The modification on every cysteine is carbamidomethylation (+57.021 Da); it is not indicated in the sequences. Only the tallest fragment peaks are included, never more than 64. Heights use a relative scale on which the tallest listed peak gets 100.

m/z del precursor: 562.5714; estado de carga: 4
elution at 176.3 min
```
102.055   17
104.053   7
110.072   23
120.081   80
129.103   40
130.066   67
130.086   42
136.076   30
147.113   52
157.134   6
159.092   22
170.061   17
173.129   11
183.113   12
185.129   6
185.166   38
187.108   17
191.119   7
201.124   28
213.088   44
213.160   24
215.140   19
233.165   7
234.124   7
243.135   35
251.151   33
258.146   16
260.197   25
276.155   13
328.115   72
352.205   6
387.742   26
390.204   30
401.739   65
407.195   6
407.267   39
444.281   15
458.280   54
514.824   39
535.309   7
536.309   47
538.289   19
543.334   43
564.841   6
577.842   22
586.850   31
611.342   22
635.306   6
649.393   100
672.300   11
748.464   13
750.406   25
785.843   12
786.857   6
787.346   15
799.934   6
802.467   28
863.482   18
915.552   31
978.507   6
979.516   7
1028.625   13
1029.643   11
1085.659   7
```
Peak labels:
E immonium	102.055
H immonium	110.072
F immonium	120.081
y1-H2O	129.103
y1-NH3	130.086
y1	147.113
internal VI-CO	185.166
internal PD	213.088
internal VI	213.160
internal LE-CO	215.140
internal LE	243.135
b2	251.151
internal LGS	258.146
y2	260.197
internal PDD	328.115
b6 2+	352.205
internal LEF	390.204
b7 2+	401.739
y3	407.267
b8 2+	458.280
b9 2+	514.824
b4	535.309
y4	536.309
y9 2+	538.289
b10 2+	543.334
b11-H2O 2+	577.842
b11 2+	586.850
y5	649.393
y6	748.464
b14 2+	750.406
b15 2+	799.934
b7	802.467
y7	863.482
b8	915.552
y8	978.507
y8 M+1	979.516
b9	1028.625
b10	1085.659
Candidates:
* IHQRAPVILGSPDDVLEFLK | 0.99
Mods: none; Elemental formula: C103H167N27O29; Theoretical neutral mass: 2246.2423 Da; From protein: Fructose-1,6-bisphosphatase 1 (FBP1, P09467); Species: Homo sapiens; Order taken from the database: I1-H2, Q3-R4, A5-P6

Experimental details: Sample source (organism): Homo sapiens. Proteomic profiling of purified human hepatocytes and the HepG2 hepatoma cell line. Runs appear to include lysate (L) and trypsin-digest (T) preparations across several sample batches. Sample details: method: Q Exactive, LC-MS/MS. Method used for fragmentation: HCD.